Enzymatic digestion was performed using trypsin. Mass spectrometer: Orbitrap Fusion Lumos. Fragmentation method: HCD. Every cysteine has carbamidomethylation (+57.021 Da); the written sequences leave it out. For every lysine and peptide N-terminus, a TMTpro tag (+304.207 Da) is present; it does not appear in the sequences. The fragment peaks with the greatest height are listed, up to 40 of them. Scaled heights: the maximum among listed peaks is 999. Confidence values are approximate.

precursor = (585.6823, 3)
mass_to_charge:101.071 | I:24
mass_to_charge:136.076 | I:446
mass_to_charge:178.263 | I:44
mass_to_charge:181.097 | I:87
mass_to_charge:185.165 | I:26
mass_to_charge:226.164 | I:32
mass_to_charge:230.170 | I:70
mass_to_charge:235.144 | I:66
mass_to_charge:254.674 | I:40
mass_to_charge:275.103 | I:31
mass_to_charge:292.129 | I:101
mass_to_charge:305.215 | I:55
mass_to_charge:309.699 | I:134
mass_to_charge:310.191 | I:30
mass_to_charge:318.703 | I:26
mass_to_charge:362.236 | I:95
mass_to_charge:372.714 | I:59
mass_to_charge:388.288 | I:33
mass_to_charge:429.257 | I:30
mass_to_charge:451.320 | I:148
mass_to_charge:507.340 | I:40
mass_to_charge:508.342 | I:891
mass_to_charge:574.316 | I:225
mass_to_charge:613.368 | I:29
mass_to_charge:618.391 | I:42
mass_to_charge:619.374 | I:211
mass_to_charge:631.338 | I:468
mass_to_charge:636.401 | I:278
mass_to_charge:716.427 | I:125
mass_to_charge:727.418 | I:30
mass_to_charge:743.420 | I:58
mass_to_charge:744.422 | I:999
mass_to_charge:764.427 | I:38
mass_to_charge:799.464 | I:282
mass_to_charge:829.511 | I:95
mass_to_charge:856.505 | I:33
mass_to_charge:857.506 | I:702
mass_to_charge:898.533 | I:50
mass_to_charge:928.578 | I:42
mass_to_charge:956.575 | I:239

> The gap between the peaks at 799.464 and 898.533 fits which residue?
A gap of 99.069 fits valine (V), residue mass 99.068.

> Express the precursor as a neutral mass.
Neutral mass = 3 × (m/z − 1.00728) = 1754.025 Da.

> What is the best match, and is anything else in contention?
GPN[+0.9840]GLLVYQGK
P(correct): 0.98

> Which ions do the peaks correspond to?
101.071 [imm. Q], 136.076 [imm. Y], 226.164 [y1(2+)], 254.674 [y2(2+)], 292.129 [int. YQ], 305.215 [cleaved tag], 310.191 [y3-17(2+)], 318.703 [y3(2+)], 362.236 [b1], 451.320 [y1], 508.342 [y2], 574.316 [b3], 618.391 [y3-18], 619.374 [y3-17], 631.338 [b4], 636.401 [y3], 716.427 [a5], 744.422 [b5], 799.464 [y4], 829.511 [a6], 857.506 [b6], 898.533 [y5], 928.578 [a7], 956.575 [b7]

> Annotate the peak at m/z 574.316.
What appears at m/z 574.316 is b3, namely the first 3 residues (GPN), charge 1+.

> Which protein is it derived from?
NADH-cytochrome b5 reductase 3 (Cyb5r3, Q9DCN2), residues 144 to 154.

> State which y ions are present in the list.
y1, y2, y3, y4 and y5.

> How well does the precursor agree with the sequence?
The computed m/z is 585.6814; the error is therefore +1.5 ppm.